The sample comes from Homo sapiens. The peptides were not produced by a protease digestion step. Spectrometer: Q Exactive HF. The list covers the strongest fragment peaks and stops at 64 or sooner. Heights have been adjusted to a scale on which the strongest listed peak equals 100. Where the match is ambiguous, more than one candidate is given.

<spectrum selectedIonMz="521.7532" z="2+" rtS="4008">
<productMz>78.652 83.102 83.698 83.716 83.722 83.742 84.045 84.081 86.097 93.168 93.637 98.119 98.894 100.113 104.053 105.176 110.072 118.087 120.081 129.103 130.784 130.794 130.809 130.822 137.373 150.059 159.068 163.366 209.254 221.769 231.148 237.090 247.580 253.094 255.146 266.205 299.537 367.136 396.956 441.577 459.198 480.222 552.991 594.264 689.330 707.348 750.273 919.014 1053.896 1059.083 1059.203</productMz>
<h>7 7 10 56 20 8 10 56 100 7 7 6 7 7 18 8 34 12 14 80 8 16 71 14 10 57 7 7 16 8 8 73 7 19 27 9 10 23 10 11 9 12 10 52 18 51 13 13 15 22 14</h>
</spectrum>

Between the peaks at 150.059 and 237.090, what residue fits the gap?
The distance between the peaks is 87.031, which fits the residue mass of serine (S), 87.032.

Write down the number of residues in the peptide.
9 amino acid residues.

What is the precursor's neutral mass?
Taking the proton mass 1.00728 off the m/z and then multiplying by 2 gives 1041.492 Da.

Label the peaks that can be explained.
150.059 (y_1 +M); 237.090 (y_2 +S); 253.094 (b_2 +DH); 367.136 (b_3 +N); 480.222 (b_4 +I); 594.264 (b_5 +N); 707.348 (b_6 +L); 689.330 (b_6-H2O); 86.097 (immonium L/I); 104.053 (immonium M); 110.072 (immonium H)

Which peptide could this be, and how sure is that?
DHNINLVSM - very strong

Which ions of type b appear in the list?
b2, b3, b4, b5 and b6.